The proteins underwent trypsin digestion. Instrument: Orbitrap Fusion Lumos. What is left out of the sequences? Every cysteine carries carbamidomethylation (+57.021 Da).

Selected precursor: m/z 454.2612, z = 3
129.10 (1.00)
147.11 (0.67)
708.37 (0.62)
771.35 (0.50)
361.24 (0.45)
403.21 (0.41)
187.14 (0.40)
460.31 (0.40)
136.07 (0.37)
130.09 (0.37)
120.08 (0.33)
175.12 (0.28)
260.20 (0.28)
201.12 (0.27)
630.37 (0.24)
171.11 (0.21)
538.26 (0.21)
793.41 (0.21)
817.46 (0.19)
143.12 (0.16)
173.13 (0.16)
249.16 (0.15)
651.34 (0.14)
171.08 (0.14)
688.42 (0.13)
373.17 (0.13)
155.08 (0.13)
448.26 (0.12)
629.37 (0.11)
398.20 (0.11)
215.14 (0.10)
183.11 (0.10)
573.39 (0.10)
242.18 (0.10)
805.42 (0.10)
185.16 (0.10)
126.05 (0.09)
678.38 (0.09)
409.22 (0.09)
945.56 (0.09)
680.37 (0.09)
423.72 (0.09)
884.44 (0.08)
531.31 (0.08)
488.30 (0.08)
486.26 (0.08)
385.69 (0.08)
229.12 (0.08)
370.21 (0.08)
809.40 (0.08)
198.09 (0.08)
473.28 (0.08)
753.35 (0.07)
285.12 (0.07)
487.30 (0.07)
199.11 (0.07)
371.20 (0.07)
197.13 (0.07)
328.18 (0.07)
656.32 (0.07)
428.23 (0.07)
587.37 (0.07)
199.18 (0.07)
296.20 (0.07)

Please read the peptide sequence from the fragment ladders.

Precursor m/z 454.2612, charge 3+, neutral mass 1359.762 Da.

For the y series, read from the C-terminus and start from water plus a proton (19.018):
y1 147.11: +128.09 = K
y2 260.20: +113.09 = L/I
y3 361.24: +101.04 = T
y4 460.31: +99.07 = V
y5 573.39: +113.08 = L/I
y6 688.42: +115.03 = D
y7 817.46: +129.04 = E
y8 945.56: +128.10 = K
The last y ion falls 415.21 short of MH+, which corresponds to a gap of unknown composition

Together the steps give (415.21 Da)KEDLVTLK, with each open stretch written as its mass. L is written for L/I.

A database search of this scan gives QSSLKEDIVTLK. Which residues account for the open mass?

415.21: QSSL, 415.207 by calculation
Its calculated mass is 1359.761 Da, and the precursor gives 1359.762.

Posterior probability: 99%
Ion assignments: y(1)-H2O = 129.10, y(1) = 147.11, b(7)-NH3 = 771.35, y(3) = 361.24, y(4) = 460.31, y(1)-NH3 = 130.09, y(2) = 260.20, y(7) = 817.46, y(6) = 688.42, internal-KED = 373.17, prec-H2O³⁺ = 448.26, b(4)-H2O = 398.20, y(5) = 573.39, y(2)-H2O = 242.18, y(8) = 945.56, b(8)-NH3 = 884.44, internal-LKED = 486.26, b(7)-H2O²⁺ = 385.69, b(2)-H2O = 198.09, y(8)²⁺ = 473.28, b(3)-H2O = 285.12, b(6)-H2O²⁺ = 328.18, b(6)-NH3 = 656.32